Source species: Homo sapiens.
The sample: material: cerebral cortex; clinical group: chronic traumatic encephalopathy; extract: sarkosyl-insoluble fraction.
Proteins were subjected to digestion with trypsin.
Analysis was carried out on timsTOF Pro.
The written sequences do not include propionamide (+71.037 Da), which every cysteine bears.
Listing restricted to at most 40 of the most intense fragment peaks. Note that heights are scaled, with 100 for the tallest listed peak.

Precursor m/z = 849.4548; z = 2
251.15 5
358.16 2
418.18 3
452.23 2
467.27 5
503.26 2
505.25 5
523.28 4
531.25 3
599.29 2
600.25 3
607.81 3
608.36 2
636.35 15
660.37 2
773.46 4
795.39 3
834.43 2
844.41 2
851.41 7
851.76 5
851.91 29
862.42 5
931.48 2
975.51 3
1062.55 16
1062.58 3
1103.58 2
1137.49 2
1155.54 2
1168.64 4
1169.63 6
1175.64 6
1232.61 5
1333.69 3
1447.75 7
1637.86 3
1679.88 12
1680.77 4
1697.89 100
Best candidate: HLNSALPQEFATLTR
Match confidence: 0.90
PTMs: none
Chemical formula: C75H120N22O23
Monoisotopic mass: 1696.8897 Da
Error: +3.2 ppm
Source protein: Liprin-alpha-4 (PPFIA4, O75335)
Protein's organism: Homo sapiens
Measured neutral mass: 1696.895 Da
Order taken from the database: H1-L2, P7-R15
Ion assignments:
b(2)	251.15
b(4)	452.23
b(5)-H2O	505.25
b(6)	636.35
y(9)	1062.55
y(10)	1175.64
y(12)	1333.69
y(13)	1447.75
parent	1697.89